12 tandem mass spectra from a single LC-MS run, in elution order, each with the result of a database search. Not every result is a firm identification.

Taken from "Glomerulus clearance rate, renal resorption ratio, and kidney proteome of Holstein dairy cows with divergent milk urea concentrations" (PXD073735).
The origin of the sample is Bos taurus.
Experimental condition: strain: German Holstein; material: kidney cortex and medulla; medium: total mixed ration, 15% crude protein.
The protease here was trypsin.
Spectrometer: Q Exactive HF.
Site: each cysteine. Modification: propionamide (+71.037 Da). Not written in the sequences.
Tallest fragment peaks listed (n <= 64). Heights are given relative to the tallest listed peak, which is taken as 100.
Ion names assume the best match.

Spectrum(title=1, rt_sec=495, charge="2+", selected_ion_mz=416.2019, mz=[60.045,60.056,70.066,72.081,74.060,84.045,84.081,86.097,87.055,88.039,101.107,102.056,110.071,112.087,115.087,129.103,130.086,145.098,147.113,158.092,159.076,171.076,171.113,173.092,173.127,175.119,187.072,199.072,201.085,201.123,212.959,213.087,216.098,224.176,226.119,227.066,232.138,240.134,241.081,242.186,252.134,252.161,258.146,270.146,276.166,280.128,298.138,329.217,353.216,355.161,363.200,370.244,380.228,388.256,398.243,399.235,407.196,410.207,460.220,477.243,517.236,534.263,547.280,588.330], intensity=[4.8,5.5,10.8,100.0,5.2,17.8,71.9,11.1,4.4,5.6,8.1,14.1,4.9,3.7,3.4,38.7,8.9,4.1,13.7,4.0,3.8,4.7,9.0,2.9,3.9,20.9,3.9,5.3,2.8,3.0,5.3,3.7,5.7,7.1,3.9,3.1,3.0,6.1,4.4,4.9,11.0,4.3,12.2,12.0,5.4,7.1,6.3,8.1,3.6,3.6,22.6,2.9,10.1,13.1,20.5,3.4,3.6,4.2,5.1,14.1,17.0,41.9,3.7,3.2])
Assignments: 175.119 -> y1 +R; 276.166 -> y2 +T; 363.200 -> y3 +S; 477.243 -> y4 +N; 534.263 -> y5 +G; 199.072 -> b2 +ES[-18.0106]; 298.138 -> b3 +V; 355.161 -> b4 +G; 158.092 -> y1-NH3; 460.220 -> y4-NH3; 517.236 -> y5-NH3; 280.128 -> b3-H2O; 102.056 -> a1; 171.076 -> a2; 270.146 -> a3; 407.196 -> prec-H2O 2+; 226.119 -> internal S[-18.0106]VG; 60.045 -> S immonium; 72.081 -> V immonium; 74.060 -> T immonium; 84.045 -> E-H2O immonium; 87.055 -> N immonium; 112.087 -> R-NH3 immonium
Best candidate: ES[-18.0106]VGNSTR - tentative or E[-18.0106]SVGNSTR - tentative
Same sequence; the site is what is uncertain.

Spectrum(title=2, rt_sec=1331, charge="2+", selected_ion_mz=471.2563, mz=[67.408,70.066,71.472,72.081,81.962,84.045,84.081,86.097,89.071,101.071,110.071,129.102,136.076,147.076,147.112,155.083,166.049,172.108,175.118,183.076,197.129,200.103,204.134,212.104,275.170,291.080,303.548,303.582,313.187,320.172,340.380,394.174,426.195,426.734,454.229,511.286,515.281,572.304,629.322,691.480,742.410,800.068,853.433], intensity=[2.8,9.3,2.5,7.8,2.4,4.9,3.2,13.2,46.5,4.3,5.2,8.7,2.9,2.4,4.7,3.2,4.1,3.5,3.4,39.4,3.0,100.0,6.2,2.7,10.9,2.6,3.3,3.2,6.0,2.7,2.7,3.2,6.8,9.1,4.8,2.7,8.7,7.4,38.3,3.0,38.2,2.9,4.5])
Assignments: 147.112 -> y1 +K; 204.134 -> y2 +G; 275.170 -> y3 +A; 515.281 -> y5 +PE[+14.0157]; 572.304 -> y6 +G; 629.322 -> y7 +G; 742.410 -> y8 +L; 200.103 -> b2 +AQ; 313.187 -> b3 +L; 129.102 -> y1-H2O; 853.433 -> y9-NH3; 426.734 -> y9-H2O 2+; 183.076 -> b2-NH3; 172.108 -> a2; 155.083 -> internal GP; 212.104 -> internal GGP; 70.066 -> P immonium; 84.045 -> Q-NH3 immonium; 84.081 -> K-NH3 immonium; 86.097 -> L/I immonium; 101.071 -> Q immonium
Best candidate: AQLGGPE[+14.0157]AGK - fairly confident

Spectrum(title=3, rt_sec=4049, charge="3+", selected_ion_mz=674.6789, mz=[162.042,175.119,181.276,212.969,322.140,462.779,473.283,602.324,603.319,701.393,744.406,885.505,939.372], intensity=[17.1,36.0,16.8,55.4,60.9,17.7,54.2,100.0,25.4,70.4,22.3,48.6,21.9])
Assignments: 175.119 -> y1 +R; 473.283 -> y4 +GIQ; 602.324 -> y5 +E; 701.393 -> y6 +V; 322.140 -> b3 +SAY
Best candidate: SAYISSSPDEVALVEGIQR picked at isotope +1 - fairly confident

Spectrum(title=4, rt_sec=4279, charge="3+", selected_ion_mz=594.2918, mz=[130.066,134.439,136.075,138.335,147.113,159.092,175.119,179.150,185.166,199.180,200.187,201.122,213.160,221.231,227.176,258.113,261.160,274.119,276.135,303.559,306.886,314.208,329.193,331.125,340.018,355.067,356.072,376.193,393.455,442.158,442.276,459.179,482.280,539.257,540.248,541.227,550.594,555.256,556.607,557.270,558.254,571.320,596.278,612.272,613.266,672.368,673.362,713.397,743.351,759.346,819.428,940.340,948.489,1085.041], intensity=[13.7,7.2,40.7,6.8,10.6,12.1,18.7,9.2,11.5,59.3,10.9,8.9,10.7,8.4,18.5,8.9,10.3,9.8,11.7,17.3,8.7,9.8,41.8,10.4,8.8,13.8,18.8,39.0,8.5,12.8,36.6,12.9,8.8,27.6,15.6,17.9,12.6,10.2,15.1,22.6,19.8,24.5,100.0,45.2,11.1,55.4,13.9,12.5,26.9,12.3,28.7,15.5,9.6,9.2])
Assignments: 175.119 -> y1 +R; 329.193 -> y3 +PG; 442.276 -> y4 +L; 571.320 -> y5 +E; 672.368 -> y6 +T; 819.428 -> y7 +F; 948.489 -> y8 +E; 331.125 -> b3 +QSD; 459.179 -> b4 +Q; 558.254 -> b5 +V; 442.158 -> b4-NH3; 540.248 -> b5-H2O; 541.227 -> b5-NH3
Best candidate: QSDQVFQEFTELPGR - fairly confident

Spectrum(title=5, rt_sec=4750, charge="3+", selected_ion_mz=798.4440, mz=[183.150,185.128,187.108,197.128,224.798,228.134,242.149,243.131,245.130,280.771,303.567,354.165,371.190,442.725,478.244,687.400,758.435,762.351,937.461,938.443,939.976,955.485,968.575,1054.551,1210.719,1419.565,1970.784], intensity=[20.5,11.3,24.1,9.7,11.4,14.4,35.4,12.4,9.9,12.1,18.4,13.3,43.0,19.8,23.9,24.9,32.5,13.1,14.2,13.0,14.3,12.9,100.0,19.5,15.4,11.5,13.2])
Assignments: 687.400 -> y6; 758.435 -> y7 +A; 968.575 -> y9 +PL; 1210.719 -> y11 +LE; 242.149 -> b2 +IQ; 371.190 -> b3 +E; 955.485 -> b9; 1054.551 -> b10 +V; 354.165 -> b3-NH3; 937.461 -> b9-H2O; 938.443 -> b9-NH3; 185.128 -> internal LA; 228.134 -> internal VQ
Best candidate: IQELSGQQAVQLEPLAGELQLK picked at isotope +1 - fairly confident

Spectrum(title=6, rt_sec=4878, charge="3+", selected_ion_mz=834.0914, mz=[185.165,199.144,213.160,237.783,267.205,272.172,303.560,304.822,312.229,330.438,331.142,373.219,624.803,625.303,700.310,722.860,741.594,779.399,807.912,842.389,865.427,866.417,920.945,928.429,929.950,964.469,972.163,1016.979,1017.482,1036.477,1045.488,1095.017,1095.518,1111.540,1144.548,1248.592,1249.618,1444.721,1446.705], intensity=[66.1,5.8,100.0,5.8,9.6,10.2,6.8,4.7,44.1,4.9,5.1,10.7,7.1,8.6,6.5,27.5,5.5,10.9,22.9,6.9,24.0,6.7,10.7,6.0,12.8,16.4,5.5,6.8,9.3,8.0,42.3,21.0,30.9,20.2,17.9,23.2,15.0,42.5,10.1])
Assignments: 272.172 -> y2 +PR; 373.219 -> y3 +T; 964.469 -> y8; 1111.540 -> y9 +F; 1248.592 -> y10 +H; 624.803 -> y10 2+; 1444.721 -> y12 +PV; 722.860 -> y12 2+; 779.399 -> y13 2+ +L; 807.912 -> y14 2+ +G; 865.427 -> y15 2+ +N[+0.9840]; 929.950 -> y16 2+ +E; 1016.979 -> y17 2+ +C; 1045.488 -> y18 2+ +G; 1095.017 -> y19 2+ +V; 1144.548 -> y20 2+ +V; 213.160 -> b2 +VI; 312.229 -> b3 +V; 920.945 -> y16-H2O 2+; 1036.477 -> y18-H2O 2+; 185.165 -> a2; 199.144 -> internal VV; 331.142 -> internal VGC; 625.303 -> y10 2+ iso1; 1017.482 -> y17 2+ iso1; 1095.518 -> y19 2+ iso1
Best candidate: VIVVGCEN[+0.9840]GLPVHFDESFITPR - confident

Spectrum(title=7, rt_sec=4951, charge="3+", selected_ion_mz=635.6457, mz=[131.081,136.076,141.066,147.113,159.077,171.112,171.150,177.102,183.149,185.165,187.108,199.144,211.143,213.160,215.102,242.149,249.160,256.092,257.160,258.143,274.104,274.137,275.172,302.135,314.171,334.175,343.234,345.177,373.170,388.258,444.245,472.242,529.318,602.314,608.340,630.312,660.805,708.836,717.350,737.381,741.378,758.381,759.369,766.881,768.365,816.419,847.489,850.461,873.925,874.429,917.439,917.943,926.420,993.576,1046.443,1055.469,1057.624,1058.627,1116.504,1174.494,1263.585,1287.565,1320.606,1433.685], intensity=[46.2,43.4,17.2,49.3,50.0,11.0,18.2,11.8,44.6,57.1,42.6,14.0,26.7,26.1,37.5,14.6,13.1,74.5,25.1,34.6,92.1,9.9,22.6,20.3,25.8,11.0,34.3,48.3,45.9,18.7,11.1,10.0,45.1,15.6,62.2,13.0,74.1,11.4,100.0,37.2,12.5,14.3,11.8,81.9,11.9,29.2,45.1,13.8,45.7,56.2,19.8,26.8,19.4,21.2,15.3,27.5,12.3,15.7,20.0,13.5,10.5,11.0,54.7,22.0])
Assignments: 147.113 -> y1 +K; 275.172 -> y2 +Q; 388.258 -> y3 +L; 608.340 -> y5 +GY; 737.381 -> y6 +E; 850.461 -> y7 +L; 1116.504 -> y9 +D[+21.9819]E; 1263.585 -> y10 +F; 1320.606 -> y11 +G; 660.805 -> y11 2+; 1433.685 -> y12 +L; 717.350 -> y12 2+; 766.881 -> y13 2+ +V; 816.419 -> y14 2+ +V; 873.925 -> y15 2+ +D; 917.439 -> y16 2+ +S; 159.077 -> b2 +AS; 274.104 -> b3 +D; 373.170 -> b4 +V; 472.242 -> b5 +V; 926.420 -> b9; 1055.469 -> b10 +E; 257.160 -> y2-H2O; 258.143 -> y2-NH3; 708.836 -> y12-NH3 2+; 758.381 -> y13-NH3 2+; 141.066 -> b2-H2O; 256.092 -> b3-H2O; 131.081 -> a2; 345.177 -> a4; 444.245 -> a5; 171.112 -> internal LG; 171.150 -> internal VV-CO; 185.165 -> internal VL-CO; 187.108 -> internal DV-CO; 199.144 -> internal VV; 213.160 -> internal VL; 215.102 -> internal DV; 242.149 -> internal LQ; 302.135 -> internal SDV; 314.171 -> internal DVV; 334.175 -> internal GYL; 136.076 -> Y immonium; 874.429 -> y15 2+ iso1; 917.943 -> y16 2+ iso1
Best candidate: ASDVVLGFDELEGYLQK, carrying a sodium ion in place of a proton (+21.982 Da) at an undetermined site - fairly confident

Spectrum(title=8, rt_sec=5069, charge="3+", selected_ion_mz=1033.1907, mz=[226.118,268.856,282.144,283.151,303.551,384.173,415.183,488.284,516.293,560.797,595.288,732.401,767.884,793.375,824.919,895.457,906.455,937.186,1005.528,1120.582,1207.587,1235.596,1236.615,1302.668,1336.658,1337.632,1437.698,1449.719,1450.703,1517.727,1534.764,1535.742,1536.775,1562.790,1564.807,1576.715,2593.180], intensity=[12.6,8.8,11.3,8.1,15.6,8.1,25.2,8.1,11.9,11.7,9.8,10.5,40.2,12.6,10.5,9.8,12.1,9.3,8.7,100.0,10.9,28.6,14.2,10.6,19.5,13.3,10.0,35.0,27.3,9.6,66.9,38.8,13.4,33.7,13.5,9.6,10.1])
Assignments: 488.284 -> y4; 732.401 -> y6 +LM; 895.457 -> y7 +Y; 560.797 -> y9 2+ +PQ; 1235.596 -> y10 +D; 1336.658 -> y11 +T; 1437.698 -> y12 +T; 1534.764 -> y13 +P; 767.884 -> y13 2+; 793.375 -> b7; 906.455 -> b8 +I; 1005.528 -> b9 +V; 1120.582 -> b10 +D; 1207.587 -> b11 +S; 1449.719 -> b13 +LE; 1562.790 -> b14 +L; 1517.727 -> y13-NH3; 595.288 -> b11-H2O 2+; 1302.668 -> b12-H2O; 226.118 -> internal PQ; 415.183 -> internal PTTD
Best candidate: LAQDDLHIVDSLELPTTDPQYLMELAR picked at isotope +1 - confident

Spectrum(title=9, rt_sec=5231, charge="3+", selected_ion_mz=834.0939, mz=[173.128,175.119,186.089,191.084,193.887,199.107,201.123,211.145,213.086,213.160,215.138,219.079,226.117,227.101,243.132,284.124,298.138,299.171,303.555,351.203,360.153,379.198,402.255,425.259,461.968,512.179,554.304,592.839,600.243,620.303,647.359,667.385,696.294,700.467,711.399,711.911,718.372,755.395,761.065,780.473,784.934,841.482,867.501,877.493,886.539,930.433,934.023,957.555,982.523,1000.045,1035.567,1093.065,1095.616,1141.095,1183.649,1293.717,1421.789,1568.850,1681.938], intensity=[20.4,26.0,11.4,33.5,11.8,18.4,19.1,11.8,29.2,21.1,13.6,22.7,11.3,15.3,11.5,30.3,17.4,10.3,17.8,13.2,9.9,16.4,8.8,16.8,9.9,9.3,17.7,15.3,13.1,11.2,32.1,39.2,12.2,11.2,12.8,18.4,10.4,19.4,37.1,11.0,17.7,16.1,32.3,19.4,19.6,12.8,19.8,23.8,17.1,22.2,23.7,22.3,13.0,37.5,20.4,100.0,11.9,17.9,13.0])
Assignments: 175.119 -> y1 +R; 425.259 -> y3 +HL; 554.304 -> y4 +E; 667.385 -> y5 +I; 780.473 -> y6 +I; 867.501 -> y7 +S; 982.523 -> y8 +D; 1095.616 -> y9 +I; 1293.717 -> y11 +PT; 647.359 -> y11 2+; 1421.789 -> y12 +K; 711.399 -> y12 2+; 1568.850 -> y13 +F; 784.934 -> y13 2+; 1681.938 -> y14 +L; 841.482 -> y14 2+; 934.023 -> y16 2+ +NA; 1141.095 -> y20 2+; 761.065 -> y20 3+; 219.079 -> b2 +MS; 191.084 -> a2; 173.128 -> internal SI-CO; 199.107 -> internal PT; 201.123 -> internal SI; 213.086 -> internal PD; 215.138 -> internal TI; 243.132 -> internal IE; 284.124 -> internal PDA; 299.171 -> internal NAL; 600.243 -> internal PDAMNA
Best candidate: MSPDAMNALFKPTIDSIIEHLR picked at isotope +1 - leaning or MSPDAMN[+0.9840]ALFKPTIDSIIEHLR - doubtful
Either deamidation, or the instrument picked a heavier isotope.

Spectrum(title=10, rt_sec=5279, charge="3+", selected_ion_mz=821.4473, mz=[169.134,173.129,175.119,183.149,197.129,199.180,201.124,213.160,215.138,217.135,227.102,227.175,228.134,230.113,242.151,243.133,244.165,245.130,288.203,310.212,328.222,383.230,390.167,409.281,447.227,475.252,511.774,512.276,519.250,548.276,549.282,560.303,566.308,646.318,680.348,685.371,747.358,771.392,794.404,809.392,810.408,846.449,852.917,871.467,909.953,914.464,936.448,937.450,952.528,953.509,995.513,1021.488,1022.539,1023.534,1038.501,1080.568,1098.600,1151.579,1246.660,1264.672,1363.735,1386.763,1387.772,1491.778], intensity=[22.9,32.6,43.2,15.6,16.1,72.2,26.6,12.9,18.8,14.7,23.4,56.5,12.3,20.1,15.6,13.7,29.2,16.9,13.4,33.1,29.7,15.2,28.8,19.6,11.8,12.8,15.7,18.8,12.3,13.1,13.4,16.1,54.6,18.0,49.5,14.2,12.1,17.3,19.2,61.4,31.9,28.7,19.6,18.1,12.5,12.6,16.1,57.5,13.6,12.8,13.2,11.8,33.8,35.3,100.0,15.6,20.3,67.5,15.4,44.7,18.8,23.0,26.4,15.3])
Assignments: 175.119 -> y1 +R; 566.308 -> y4 +PFF; 680.348 -> y5 +N; 809.392 -> y6 +E; 937.450 -> y7 +Q; 1038.501 -> y8 +T; 1151.579 -> y9 +L; 1264.672 -> y10 +L; 1363.735 -> y11 +V; 1491.778 -> y12 +Q; 227.175 -> b2 +II; 328.222 -> b3 +T; 871.467 -> b8; 1098.600 -> b10 +VQ; 549.282 -> y4-NH3; 1246.660 -> y10-H2O; 310.212 -> b3-H2O; 409.281 -> b4-H2O; 952.528 -> b9-H2O; 199.180 -> a2; 173.129 -> internal TV-CO; 197.129 -> internal IT-H2O; 201.124 -> internal TV; 213.160 -> internal VL; 215.138 -> internal IT; 217.135 -> internal PF-CO; 228.134 -> internal VQ; 230.113 -> internal TQ; 243.133 -> internal IE; 245.130 -> internal PF
Best candidate: IITVSIEDVQVLLTQENPFFR picked at isotope +1 - confident

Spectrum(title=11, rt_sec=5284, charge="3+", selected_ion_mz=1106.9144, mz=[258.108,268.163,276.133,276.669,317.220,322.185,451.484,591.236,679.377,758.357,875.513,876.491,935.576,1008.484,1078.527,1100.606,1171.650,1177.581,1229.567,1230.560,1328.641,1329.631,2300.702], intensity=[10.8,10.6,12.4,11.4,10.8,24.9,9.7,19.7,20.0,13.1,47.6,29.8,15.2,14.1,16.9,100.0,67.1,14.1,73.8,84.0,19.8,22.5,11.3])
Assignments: 317.220 -> y3 +GLK; 679.377 -> y7; 875.513 -> y9 +PV; 1100.606 -> y11 +PQ; 1171.650 -> y12 +A; 591.236 -> b5; 1078.527 -> b10; 1177.581 -> b11 +V; 258.108 -> internal QE; 276.133 -> internal FQ
Best candidate: DAFQEVFGLAVVLGEAGQSNIAPQPVGYAAGLK picked at isotope +2 - fairly confident

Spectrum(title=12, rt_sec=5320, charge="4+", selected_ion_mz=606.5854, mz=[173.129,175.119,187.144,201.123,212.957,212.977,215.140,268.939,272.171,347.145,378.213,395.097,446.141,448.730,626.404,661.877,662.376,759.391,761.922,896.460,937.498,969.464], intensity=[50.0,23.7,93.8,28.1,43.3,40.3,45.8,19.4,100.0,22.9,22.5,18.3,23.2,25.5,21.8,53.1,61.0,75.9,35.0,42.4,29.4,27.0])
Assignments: 175.119 -> y1 +R; 272.171 -> y2 +P; 759.391 -> y7; 896.460 -> y8 +H; 448.730 -> y8 2+; 661.877 -> y12 2+; 761.922 -> y14 2+ +SI; 215.140 -> b2 +TL; 187.144 -> a2; 173.129 -> internal SI-CO; 201.123 -> internal SI; 662.376 -> y12 2+ iso1
Best candidate: TLLEGSGLESILSIIHSSLAEPR picked at isotope +1 - fairly confident